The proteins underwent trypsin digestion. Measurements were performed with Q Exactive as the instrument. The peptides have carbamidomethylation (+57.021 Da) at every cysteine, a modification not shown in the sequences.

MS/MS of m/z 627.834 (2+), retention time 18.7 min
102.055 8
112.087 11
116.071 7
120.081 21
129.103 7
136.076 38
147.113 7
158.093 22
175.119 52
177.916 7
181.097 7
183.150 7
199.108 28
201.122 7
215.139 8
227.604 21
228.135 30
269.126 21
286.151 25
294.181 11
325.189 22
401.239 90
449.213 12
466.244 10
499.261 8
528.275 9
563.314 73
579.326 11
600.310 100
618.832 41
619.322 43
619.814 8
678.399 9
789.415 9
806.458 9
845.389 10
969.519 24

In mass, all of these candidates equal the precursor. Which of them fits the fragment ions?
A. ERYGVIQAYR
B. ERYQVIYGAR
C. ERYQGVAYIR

B

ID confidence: 0.99
Annotated peaks: 175.119 is y1, 466.244 is y4, 579.326 is y5, 678.399 is y6, 806.458 is y7, 969.519 is y8, 563.314 is y9++, 286.151 is b2, 449.213 is b3, 789.415 is b6, 158.093 is y1-NH3, 269.126 is b2-NH3, 102.055 is a1, 618.832 is p-H2O++, 619.322 is p-NH3++, 228.135 is int. QV, 112.087 is Imm-R-NH3, 136.076 is Imm-Y